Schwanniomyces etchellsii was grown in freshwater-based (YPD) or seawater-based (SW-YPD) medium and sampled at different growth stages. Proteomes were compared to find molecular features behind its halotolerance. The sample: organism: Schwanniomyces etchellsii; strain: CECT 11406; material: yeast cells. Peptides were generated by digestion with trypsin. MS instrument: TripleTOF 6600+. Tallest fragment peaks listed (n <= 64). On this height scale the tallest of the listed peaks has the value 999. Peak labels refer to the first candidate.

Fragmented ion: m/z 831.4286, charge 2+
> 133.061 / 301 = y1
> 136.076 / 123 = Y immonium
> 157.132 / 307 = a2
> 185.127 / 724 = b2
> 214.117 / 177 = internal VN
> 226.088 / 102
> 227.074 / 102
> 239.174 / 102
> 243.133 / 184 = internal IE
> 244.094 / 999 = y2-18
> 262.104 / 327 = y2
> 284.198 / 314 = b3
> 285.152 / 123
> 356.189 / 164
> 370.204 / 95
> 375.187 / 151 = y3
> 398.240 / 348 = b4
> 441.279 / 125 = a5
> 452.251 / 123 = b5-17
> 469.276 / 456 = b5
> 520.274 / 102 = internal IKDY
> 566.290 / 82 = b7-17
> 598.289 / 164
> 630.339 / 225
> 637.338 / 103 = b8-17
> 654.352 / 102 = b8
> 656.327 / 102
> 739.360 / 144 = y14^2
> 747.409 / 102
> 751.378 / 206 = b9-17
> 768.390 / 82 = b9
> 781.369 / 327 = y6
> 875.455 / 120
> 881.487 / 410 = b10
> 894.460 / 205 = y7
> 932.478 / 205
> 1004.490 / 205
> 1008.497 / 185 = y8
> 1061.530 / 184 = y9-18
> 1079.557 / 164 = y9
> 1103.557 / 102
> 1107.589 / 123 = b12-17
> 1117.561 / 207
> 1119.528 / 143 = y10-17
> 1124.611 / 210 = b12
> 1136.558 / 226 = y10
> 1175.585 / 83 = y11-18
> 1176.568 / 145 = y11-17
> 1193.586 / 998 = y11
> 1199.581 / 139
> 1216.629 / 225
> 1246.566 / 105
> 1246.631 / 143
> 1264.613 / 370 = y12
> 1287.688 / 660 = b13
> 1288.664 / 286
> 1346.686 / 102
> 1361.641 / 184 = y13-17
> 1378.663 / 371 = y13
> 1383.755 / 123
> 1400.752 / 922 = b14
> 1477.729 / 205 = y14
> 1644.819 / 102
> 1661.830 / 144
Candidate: AIVNAGGANIKDYIEN - confident
PTMs: none; Matched intensity: 77%; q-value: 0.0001; Observed mass: 1660.843 Da